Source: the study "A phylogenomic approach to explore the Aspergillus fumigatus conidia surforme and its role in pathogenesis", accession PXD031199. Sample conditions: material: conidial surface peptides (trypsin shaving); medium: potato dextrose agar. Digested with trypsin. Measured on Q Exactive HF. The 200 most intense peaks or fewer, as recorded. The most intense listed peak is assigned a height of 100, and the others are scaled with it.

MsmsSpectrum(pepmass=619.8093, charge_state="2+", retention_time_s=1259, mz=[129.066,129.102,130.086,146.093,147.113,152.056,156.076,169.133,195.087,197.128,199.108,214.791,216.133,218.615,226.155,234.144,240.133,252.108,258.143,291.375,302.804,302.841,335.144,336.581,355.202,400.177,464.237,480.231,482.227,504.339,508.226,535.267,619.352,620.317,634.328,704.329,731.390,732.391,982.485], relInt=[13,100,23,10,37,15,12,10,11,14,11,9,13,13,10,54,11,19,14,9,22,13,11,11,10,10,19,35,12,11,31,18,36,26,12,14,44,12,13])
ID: GAQGGHPVATESK - 99%
PTMs: none | Chemical formula: C51H83N17O19 | Intensity explained: 58% | Bond coverage: 8 of 12
Explained peaks:
129.066: b2
129.102: y1-H2O
130.086: y1-NH3
147.113: y1
216.133: y2-H2O
234.144: y2
252.108: internal GGH
464.237: y4
480.231: a6
508.226: b6
535.267: y5
634.328: y6
731.390: y7
732.391: y7 iso1
982.485: y10